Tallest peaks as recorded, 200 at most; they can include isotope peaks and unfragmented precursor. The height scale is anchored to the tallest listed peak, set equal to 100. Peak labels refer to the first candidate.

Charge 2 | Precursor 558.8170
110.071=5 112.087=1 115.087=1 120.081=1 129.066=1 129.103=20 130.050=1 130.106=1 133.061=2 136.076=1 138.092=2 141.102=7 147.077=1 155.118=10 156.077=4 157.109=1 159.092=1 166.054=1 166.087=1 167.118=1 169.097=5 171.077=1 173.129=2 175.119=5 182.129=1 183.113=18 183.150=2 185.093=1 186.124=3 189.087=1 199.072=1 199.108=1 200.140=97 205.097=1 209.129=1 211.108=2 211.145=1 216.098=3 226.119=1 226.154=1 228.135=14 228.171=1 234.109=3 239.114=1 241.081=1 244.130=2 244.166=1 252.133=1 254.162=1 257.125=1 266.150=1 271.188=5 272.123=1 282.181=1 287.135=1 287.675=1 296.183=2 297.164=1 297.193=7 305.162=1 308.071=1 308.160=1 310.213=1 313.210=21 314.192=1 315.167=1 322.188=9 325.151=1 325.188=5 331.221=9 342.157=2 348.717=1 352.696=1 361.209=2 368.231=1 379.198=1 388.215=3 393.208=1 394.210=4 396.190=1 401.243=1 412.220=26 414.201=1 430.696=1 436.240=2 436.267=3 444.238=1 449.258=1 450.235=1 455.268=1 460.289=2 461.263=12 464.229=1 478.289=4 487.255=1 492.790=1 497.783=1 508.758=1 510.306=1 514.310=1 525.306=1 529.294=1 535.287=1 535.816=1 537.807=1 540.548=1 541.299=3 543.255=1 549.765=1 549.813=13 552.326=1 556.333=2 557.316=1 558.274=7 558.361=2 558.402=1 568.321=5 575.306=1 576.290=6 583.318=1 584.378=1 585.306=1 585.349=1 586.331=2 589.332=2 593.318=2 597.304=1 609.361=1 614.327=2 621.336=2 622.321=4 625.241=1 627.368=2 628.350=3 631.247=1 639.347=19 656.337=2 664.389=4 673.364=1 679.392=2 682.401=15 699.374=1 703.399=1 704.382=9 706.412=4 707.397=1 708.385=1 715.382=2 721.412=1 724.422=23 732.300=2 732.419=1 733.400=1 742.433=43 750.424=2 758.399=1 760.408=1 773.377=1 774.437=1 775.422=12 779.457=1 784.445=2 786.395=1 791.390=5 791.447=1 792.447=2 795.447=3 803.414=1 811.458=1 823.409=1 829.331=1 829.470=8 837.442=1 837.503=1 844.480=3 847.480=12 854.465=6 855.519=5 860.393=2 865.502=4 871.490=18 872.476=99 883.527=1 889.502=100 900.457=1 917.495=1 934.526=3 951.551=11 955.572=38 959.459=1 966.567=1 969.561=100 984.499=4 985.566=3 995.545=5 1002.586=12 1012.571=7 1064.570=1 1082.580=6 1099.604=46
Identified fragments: y1 (166.087), y2 (322.188), y3 (478.289), y4 (593.318), y4++ (297.164), y5 (721.412), y5++ (361.209), y6 (792.447), y7 (889.502), y8 (1002.586), b2 (228.135), b3 (325.188), b6 (639.347), b7 (795.447), b8 (951.551), y2-NH3 (305.162), y3-NH3 (461.263), y4-H2O (575.306), y4-NH3 (576.290), y5-H2O (703.399), y5-NH3 (704.382), y5-NH3++ (352.696), y6-H2O (774.437), y6-NH3 (775.422), y6-NH3++ (388.215), y7-H2O (871.490), y7-NH3 (872.476), y8-NH3 (985.566), y8-H2O++ (492.790), b2-NH3 (211.108), b3-NH3 (308.160), b4-NH3 (379.198), b6-H2O (621.336), b6-NH3 (622.321), b8-NH3 (934.526), a2 (200.140), a3 (297.193), parent-H2O++ (549.813), int PA-CO (141.102), int PA (169.097), int LP-CO (183.150), int LP (211.145), int KD (244.130), int LPA (282.181), int RR (313.210), int AKD (315.167), int PAKD (412.220), int KDRR (556.333), int PAKDR (568.321), int PAKDRR (724.422), R-NH3 immonium (112.087), F immonium (120.081)
Proposed sequence: NLPAKDRRF
ID confidence: 0.99
Alternative assignments: none in contention
Mods: none | Monoisotopic mass: 1115.6200 Da | Precursor error: -0.5 ppm | Backbone bonds with an ion: 8 of 8 | Organism: Caenorhabditis elegans | Observed mass: 1115.619 Da

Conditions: Species sampled: Caenorhabditis elegans. Experimental condition: strain: syp-4::ha(ie29); gfp::cosa-1(meIs8); genotype: HA-tagged SYP-4, GFP-tagged COSA-1; material: meiotic nuclei from germline; time: young adult (48 hours after L1); medium: peptone-enriched nematode growth medium with E. coli OP50; treatment: bait: anti-HA antibody (SYP-4::HA); extract: anti-HA immunoprecipitation, in-gel digestion. Proteins were digested with chymotrypsin.